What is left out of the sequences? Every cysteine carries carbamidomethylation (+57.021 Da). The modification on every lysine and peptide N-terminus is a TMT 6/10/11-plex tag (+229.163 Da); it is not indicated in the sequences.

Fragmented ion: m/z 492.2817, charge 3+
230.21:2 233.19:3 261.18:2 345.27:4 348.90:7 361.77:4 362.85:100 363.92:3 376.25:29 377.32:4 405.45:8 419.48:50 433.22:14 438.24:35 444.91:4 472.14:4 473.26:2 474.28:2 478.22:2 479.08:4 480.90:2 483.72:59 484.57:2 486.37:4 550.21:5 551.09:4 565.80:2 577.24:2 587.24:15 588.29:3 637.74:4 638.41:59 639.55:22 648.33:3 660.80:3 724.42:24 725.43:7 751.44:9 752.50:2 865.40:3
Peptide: DIEHIFDK (high, 99%)
Theoretical neutral mass: 1473.8233 Da; Precursor error: -0.0 ppm; Explained intensity: 77%; Protein: Serine/arginine-rich splicing factor 4 (PAPYR_10565, A0ABQ8U5N9); Species: Paratrimastix pyriformis; Observed mass: 1473.823 Da
Assigned peaks:
230.21 2 ?
233.19 3 ?
261.18 2 ?
345.27 4 b1
348.90 7 ?
361.77 4 ?
362.85 100 b4 2+
363.92 3 ?
376.25 29 y1
377.32 4 y1 isotope
405.45 8 ?
419.48 50 b5 2+
433.22 14 ?
438.24 35 ?
444.91 4 y5 2+
472.14 4 ?
473.26 2 ?
474.28 2 y2-NH3
478.22 2 ?
479.08 4 ?
480.90 2 ?
483.72 59 b6-H2O 2+
484.57 2 ?
486.37 4 ?
550.21 5 b7 2+
551.09 4 ?
565.80 2 ?
577.24 2 ?
587.24 15 b3
588.29 3 b3 isotope
637.74 4 ?
638.41 59 y3
639.55 22 y3 isotope
648.33 3 ?
660.80 3 ?
724.42 24 b4
725.43 7 b4 isotope
751.44 9 y4
752.50 2 y4 isotope
865.40 3 ?

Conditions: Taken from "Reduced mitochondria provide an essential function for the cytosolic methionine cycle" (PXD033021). organism=Paratrimastix pyriformis. Recorded for this sample: material: cells; tmt channels: differential centrifugation subcellular fractions (LOPIT). The protease here was trypsin. Instrument: Orbitrap Fusion, CID. MS2 resolution: low (0.5 m/z tolerance).